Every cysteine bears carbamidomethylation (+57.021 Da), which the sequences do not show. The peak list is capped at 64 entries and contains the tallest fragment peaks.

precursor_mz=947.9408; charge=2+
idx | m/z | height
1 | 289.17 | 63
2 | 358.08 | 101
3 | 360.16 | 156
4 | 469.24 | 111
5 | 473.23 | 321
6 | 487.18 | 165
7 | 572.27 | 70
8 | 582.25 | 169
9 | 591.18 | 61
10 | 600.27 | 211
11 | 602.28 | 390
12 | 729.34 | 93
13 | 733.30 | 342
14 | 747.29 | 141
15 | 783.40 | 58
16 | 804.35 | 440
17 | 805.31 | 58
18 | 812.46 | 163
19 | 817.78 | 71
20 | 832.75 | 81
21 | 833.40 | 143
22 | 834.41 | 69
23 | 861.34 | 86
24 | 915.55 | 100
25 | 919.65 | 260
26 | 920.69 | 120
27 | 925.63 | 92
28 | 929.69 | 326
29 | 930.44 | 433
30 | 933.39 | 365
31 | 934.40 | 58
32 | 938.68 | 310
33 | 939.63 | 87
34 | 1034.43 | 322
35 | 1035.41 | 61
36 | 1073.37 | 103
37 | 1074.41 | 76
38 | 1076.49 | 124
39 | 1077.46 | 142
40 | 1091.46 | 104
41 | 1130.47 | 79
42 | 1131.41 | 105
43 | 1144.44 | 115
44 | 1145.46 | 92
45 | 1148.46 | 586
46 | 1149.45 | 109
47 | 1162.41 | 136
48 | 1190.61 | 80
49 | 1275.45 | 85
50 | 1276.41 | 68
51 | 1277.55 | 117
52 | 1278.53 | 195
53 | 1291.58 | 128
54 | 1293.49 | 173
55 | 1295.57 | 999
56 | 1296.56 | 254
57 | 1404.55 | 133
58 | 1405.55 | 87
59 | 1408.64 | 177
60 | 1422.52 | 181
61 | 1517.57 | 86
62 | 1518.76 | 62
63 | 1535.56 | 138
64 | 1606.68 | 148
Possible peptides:
  EIDEIFNTEAMELANR (90%)
Chemical formula: C80H127N21O30S
Precursor error: -5.7 ppm
Intensity explained: 75%
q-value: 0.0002
Precursor neutral mass: 1893.867 Da
Order taken from the database: E1-D3, N15-R16
Identified fragments: 289.17 = y2; 358.08 = b3; 360.16 = y3; 469.24 = b4-H2O; 473.23 = y4; 487.18 = b4; 572.27 = a5; 582.25 = b5-H2O; 600.27 = b5; 602.28 = y5; 729.34 = b6-H2O; 733.30 = y6; 747.29 = b6; 804.35 = y7; 805.31 = y7 iso1; 817.78 = y14-H2O++; 833.40 = a7; 861.34 = b7; 933.39 = y8; 938.68 = precursor-H2O++; 1034.43 = y9; 1035.41 = y9 iso1; 1073.37 = b9-H2O; 1091.46 = b9; 1130.47 = y10-H2O; 1131.41 = y10-NH3; 1144.44 = b10-H2O; 1148.46 = y10; 1149.45 = y10 iso1; 1162.41 = b10; 1275.45 = b11-H2O; 1277.55 = y11-H2O; 1278.53 = y11-NH3; 1293.49 = b11; 1295.57 = y11; 1296.56 = y11 iso1; 1404.55 = b12-H2O; 1408.64 = y12; 1422.52 = b12; 1517.57 = b13-H2O; 1535.56 = b13; 1606.68 = b14

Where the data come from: Recorded for this sample: run type: standard; material: synthetic tryptic peptide pool. The instrument was Orbitrap Fusion ETD, and the fragmentation method was CID. Fragments were measured at unit resolution, so match them within 0.5 m/z. No biological sample was used; the peptides were synthesised.